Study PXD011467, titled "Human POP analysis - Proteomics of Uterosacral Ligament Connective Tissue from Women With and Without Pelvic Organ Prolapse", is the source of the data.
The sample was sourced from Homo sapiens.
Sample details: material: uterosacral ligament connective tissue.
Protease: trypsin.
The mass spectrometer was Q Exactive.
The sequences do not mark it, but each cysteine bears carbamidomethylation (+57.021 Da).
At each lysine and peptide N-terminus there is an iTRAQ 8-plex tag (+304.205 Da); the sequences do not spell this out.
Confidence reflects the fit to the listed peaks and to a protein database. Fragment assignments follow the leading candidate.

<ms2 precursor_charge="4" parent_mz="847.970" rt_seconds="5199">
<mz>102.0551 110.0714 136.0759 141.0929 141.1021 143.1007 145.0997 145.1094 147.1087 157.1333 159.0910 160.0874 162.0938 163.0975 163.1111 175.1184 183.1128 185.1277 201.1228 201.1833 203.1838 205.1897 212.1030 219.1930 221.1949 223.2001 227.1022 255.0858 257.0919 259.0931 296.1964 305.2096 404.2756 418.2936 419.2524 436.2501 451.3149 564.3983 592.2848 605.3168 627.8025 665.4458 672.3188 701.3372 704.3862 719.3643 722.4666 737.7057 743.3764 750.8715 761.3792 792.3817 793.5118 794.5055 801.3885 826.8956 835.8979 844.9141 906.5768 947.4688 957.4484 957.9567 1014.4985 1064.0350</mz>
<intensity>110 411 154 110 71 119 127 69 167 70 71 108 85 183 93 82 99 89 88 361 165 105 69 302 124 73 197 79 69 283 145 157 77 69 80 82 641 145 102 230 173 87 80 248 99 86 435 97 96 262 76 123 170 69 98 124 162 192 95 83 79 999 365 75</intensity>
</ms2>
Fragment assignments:
102.0551 imm E
110.0714 imm H
157.1333 int(AL-CO)
183.1128 int(VT-H2O)
185.1277 int(AL)
201.1228 int(VT)
212.1030 int(NP)
227.1022 int(PE)
305.2096 intact tag
419.2524 b1
451.3149 y1
564.3983 y2
592.2848 b8^2
605.3168 b3
627.8025 b9^2
665.4458 y3
701.3372 b10^2
719.3643 b4
722.4666 y4
750.8715 b11^2
792.3817 b12-H2O^2
793.5118 y5
801.3885 b12^2
835.8979 b13-H2O^2
844.9141 b13^2
906.5768 y6
957.9567 b15^2
1014.4985 b16^2
1064.0350 b17^2
Top hit: NDANPETHAFVTSPEIVTALAIAGTLK
Match confidence: 99%
Modifications: only the fixed ones | Formula: C137[13C]14H246N38[15N]2O47 | Bonds covered: 18 of 26 | From protein: Aconitate hydratase, mitochondrial (ACO2, Q99798) | Location: 480-506 | Protein's organism: Homo sapiens | Neutral mass: 3387.851 Da | Order not fixed by the main ion series: D2-A3, P5-H8, P14-E15, T18-A21